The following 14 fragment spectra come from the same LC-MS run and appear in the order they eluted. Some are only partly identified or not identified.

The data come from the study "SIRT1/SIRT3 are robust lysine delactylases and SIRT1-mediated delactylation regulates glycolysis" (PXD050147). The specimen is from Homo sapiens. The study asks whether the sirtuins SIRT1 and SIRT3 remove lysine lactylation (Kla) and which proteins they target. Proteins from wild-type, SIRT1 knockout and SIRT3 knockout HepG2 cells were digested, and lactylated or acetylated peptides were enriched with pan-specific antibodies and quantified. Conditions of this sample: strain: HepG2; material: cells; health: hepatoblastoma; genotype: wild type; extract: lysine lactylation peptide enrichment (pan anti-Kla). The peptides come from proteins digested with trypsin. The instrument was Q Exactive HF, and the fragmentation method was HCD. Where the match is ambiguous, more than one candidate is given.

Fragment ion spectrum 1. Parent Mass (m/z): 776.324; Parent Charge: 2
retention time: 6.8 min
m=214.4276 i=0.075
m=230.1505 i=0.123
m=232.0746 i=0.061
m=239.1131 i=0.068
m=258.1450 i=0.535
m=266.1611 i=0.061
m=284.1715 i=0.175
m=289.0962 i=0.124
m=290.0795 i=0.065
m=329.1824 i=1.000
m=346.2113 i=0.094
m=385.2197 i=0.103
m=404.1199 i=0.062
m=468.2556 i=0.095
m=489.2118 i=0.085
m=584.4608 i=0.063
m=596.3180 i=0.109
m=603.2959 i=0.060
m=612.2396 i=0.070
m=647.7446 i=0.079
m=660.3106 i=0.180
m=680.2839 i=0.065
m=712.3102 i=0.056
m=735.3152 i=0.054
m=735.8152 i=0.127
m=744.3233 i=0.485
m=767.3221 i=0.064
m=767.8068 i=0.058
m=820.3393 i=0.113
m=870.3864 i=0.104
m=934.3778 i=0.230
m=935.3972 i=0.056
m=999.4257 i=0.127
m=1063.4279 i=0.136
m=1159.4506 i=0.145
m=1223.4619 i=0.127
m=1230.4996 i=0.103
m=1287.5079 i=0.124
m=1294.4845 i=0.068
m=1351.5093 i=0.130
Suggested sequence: K[Lactyl]GAC[Carbamidomethyl]ENC[Carbamidomethyl]GAM[Oxidation]THK 90%
Modifications: lactylation on K1, carbamidomethylation on C4, carbamidomethylation on C7 and oxidation on M10
Calculated mass: 1550.6276 Da
Cleavages seen: 10 of 12
Order taken from the database: A9-M10, H12-K13
Ions assigned: a2 = 230.1505; int. AC[Carbamidomethyl] = 232.0746; int. TH = 239.1131; b2 = 258.1450; y2-H2O = 266.1611; y2 = 284.1715; int. GAC[Carbamidomethyl] = 289.0962; int. C[Carbamidomethyl]E = 290.0795; b3 = 329.1824; y3 = 385.2197; int. C[Carbamidomethyl]EN = 404.1199; y4-CH4SO = 468.2556; b4 = 489.2118; y6-CH4SO = 596.3180; y5 = 603.2959; y10++ = 612.2396; y11++ = 647.7446; y6 = 660.3106; p-CH4SO++ = 744.3233; p-H2O++ = 767.3221; p-NH3++ = 767.8068; y7 = 820.3393; y8-CH4SO = 870.3864; y8 = 934.3778; y9-CH4SO = 999.4257; y9 = 1063.4279; y10 = 1223.4619; y11-CH4SO = 1230.4996; y11 = 1294.4845; y12 = 1351.5093

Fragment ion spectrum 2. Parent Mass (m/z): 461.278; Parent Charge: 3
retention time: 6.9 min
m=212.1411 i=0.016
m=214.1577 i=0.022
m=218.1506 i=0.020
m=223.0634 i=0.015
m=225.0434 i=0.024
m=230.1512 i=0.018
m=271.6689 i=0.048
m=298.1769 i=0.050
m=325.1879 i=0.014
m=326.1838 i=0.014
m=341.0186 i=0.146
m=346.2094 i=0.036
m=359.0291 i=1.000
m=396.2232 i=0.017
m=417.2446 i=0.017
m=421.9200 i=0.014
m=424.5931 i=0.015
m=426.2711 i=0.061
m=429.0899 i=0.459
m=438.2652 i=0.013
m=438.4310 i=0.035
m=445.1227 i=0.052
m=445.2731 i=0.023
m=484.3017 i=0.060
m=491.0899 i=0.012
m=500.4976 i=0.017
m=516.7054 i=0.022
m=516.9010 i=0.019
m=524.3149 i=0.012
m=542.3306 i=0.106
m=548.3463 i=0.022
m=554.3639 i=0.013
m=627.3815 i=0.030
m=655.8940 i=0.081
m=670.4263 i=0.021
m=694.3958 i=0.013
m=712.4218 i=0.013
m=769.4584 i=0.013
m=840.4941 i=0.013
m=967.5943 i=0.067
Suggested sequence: AGGTKPK[Lactyl]KPVGAAK 85%; else something else 15%
Modifications: lactylation on K7
Calculated mass: 1380.8089 Da
Cleavages seen: 9 of 13
Order taken from the database: G3-T4, P6-K7, G11-A12, A13-K14
Ions assigned: y2 = 218.1506; y6++ = 271.6689; int. PVGA = 325.1879; y4 = 346.2094; int. PVGAA = 396.2232; int. KPK[Lactyl] = 426.2711; y5 = 445.2731; y9++ = 484.3017; y6 = 542.3306; y10++ = 548.3463; int. KPK[Lactyl]K = 554.3639; y12++ = 627.3815; y13++ = 655.8940; y7 = 670.4263; b7-H2O = 694.3958; b8 = 840.4941; y9 = 967.5943

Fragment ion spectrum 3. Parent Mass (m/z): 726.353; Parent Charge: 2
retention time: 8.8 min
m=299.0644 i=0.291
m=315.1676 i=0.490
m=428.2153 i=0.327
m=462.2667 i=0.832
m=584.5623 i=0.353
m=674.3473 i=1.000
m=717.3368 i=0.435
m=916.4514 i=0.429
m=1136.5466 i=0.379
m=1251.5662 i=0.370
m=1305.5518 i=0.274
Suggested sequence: KADGYNQPDSK[Lactyl]R isolated at M+1 40%; else something else 60%
Ions assigned: b3 = 315.1676; y3 = 462.2667; y5 = 674.3473; p-NH3++ = 717.3368; y7 = 916.4514; y9 = 1136.5466; y10 = 1251.5662

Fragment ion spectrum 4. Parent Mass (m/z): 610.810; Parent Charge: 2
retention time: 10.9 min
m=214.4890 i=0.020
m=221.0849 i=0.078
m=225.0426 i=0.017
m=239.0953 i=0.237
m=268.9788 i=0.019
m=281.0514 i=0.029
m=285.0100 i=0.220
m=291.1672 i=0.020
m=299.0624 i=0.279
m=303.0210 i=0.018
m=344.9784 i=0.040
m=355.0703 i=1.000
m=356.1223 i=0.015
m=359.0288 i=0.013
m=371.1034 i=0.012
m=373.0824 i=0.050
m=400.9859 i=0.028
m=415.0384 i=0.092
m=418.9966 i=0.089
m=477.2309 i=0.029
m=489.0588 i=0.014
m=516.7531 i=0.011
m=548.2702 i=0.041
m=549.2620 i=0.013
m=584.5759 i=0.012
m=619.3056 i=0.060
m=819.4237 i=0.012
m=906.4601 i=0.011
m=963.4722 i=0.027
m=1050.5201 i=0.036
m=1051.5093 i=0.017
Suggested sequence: GISGSK[Lactyl]AAGEGSK 40%; else something else 60%
Ions assigned: y3 = 291.1672; y5 = 477.2309; y11-H2O++ = 516.7531; y6 = 548.2702; y7 = 619.3056; y8 = 819.4237; y9 = 906.4601; y10 = 963.4722; y11 = 1050.5201

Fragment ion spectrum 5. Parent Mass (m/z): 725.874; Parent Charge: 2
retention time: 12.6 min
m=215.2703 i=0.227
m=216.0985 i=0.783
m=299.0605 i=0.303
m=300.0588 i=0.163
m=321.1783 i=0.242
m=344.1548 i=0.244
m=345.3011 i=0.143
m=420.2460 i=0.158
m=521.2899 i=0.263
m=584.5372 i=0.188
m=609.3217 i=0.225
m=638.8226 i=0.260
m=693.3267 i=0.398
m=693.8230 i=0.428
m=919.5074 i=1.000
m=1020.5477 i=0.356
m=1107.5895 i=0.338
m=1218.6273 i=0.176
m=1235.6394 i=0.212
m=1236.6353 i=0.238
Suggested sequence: SQQSTPK[Lactyl]TTVSSK 90%
Modifications: lactylation on K7
Calculated mass: 1449.7311 Da
Cleavages seen: 7 of 12
Order taken from the database: S1-Q2, P6-T8, S11-K13
Ions assigned: b2 = 216.0985; y3 = 321.1783; b3 = 344.1548; y4 = 420.2460; y5 = 521.2899; y11-H2O++ = 609.3217; y8 = 919.5074; y9 = 1020.5477; y10 = 1107.5895; y11-NH3 = 1218.6273; y11 = 1235.6394; y11 iso1 = 1236.6353

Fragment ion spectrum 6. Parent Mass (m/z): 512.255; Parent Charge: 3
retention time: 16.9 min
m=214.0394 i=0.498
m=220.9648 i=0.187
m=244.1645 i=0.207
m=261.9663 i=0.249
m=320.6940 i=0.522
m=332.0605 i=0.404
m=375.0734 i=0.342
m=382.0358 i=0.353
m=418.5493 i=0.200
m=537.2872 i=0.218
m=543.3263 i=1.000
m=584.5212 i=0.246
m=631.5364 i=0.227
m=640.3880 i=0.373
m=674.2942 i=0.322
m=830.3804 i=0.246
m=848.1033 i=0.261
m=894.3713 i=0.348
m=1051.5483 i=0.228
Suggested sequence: RPM[Oxidation]DGTYGPPAK[Lactyl]R isolated at M+1 40%; else something else 60%
Ions assigned: y5++ = 320.6940; y4 = 543.3263; y5 = 640.3880; b6 = 674.2942; b8-CH4SO = 830.3804; b8 = 894.3713

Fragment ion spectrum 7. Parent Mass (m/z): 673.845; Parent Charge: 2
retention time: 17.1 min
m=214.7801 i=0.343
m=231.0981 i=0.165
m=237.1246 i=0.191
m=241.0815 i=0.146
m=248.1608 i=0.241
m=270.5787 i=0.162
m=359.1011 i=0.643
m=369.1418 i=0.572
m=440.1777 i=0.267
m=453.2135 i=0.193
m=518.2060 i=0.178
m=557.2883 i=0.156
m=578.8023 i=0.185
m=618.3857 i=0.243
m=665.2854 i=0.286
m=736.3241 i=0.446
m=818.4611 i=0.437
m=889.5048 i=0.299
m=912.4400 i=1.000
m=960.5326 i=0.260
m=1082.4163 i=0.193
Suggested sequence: EEQAAAEK[Lactyl]AVTK 35%; else something else 65%
Ions assigned: a2 = 231.0981; b2-H2O = 241.0815; y2 = 248.1608; b3-H2O = 369.1418; b4-H2O = 440.1777; y5 = 618.3857; y7 = 818.4611; y8 = 889.5048; y9 = 960.5326

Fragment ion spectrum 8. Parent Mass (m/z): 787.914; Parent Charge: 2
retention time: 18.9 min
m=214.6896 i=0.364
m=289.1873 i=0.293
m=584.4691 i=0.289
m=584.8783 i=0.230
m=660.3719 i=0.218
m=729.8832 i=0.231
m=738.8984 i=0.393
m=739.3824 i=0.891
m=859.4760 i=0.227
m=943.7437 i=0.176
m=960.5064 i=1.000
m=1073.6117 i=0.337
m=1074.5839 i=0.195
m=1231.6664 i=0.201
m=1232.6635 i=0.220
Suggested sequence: ANGTSALTAQNGK[Lactyl]AAK 35%; else something else 65%
Ions assigned: y3 = 289.1873; y6 = 660.3719; y8 = 859.4760; y9 = 960.5064; y10 = 1073.6117; y12 = 1231.6664; y12 iso1 = 1232.6635

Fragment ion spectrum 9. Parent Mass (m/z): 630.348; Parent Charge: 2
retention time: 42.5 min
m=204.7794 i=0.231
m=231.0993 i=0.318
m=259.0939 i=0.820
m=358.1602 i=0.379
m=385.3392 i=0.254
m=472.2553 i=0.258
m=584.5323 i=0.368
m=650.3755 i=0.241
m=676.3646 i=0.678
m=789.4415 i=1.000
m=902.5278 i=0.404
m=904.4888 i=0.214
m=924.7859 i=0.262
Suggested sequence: EEVILSK[Lactyl]AGNK 30%; else EEVILSKAGNK[Lactyl] 5%; else something else 65%
The fragments leave the site open.
Ions assigned under the best match: a2 = 231.0993; b2 = 259.0939; b3 = 358.1602; y6 = 676.3646; y7 = 789.4415; y8 = 902.5278

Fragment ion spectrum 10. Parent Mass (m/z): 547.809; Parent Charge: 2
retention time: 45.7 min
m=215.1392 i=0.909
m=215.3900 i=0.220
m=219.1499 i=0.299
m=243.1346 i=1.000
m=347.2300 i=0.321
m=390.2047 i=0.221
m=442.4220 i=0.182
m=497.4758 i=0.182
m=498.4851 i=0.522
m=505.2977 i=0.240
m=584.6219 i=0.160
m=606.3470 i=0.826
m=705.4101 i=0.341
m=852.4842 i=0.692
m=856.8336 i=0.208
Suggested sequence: IEFVTGTK[Lactyl]K 80%; else IEFVTGTKK[Lactyl] 5%
The fragments leave the site open.
Ions assigned under the best match: a2 = 215.1392; b2 = 243.1346; y2 = 347.2300; b3 = 390.2047; y4 = 505.2977; y5 = 606.3470; y6 = 705.4101; y7 = 852.4842

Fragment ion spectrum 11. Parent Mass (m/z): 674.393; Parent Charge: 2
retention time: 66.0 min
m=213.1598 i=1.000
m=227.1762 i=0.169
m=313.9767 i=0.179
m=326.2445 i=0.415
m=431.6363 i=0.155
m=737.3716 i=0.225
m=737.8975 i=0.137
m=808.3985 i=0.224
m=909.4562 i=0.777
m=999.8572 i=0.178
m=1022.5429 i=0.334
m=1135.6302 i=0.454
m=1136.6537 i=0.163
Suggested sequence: LVLLTASK[Lactyl]DSTK 35%; else something else 65%
Ions assigned: b2 = 213.1598; int. LL = 227.1762; b3 = 326.2445; y6 = 737.3716; y7 = 808.3985; y8 = 909.4562; y9 = 1022.5429; y10 = 1135.6302

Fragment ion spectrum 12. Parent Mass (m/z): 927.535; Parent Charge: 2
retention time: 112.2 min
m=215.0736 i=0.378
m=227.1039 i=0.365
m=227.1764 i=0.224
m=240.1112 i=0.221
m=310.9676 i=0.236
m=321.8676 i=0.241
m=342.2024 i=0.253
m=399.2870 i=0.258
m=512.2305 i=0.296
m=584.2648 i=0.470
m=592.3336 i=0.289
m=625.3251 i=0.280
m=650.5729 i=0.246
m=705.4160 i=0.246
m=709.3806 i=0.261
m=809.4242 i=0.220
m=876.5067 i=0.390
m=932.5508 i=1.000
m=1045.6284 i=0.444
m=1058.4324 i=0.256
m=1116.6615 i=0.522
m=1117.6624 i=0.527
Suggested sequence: ILDPEGLALGAVIASSK[Lactyl]K 35%; else something else 65%
Ions assigned: int. PE = 227.1039; b2 = 227.1764; b3 = 342.2024; y5 = 592.3336; b6 = 625.3251; y6 = 705.4160; y9 = 932.5508; y10 = 1045.6284; y11 = 1116.6615; y11 iso1 = 1117.6624

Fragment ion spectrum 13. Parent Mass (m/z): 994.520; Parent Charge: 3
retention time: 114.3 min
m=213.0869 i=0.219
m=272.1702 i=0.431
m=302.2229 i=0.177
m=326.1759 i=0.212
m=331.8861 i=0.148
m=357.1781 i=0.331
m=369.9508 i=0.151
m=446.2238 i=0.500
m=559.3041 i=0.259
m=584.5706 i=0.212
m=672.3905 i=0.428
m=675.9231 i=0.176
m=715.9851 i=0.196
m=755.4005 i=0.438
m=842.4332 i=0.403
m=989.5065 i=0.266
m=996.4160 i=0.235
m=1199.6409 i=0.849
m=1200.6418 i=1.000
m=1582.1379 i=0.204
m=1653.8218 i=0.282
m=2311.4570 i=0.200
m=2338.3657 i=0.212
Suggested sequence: SSK[Lactyl]AILLPDLSEPNNEPLFSPASEVPR isolated at M+2 40%; else something else 60%
Ions assigned: int. PD = 213.0869; y2 = 272.1702; b3-H2O = 357.1781; b4 = 446.2238; b5 = 559.3041; b6 = 672.3905; y7 = 755.4005; y8 = 842.4332; y9 = 989.5065; y11 = 1199.6409; y11 iso1 = 1200.6418; y15 = 1653.8218

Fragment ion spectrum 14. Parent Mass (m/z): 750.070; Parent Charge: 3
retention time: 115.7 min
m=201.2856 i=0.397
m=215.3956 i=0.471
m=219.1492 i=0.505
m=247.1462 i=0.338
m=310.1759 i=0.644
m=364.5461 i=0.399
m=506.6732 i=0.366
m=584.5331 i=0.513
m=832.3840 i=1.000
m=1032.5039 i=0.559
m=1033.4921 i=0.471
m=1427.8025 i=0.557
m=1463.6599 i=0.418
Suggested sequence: VFSATLGLVDIVK[Lactyl]GTNSYYK isolated at M+1 40%; else something else 60%
Ions assigned: a2 = 219.1492; b2 = 247.1462; y2 = 310.1759; y7 = 832.3840; y8 = 1032.5039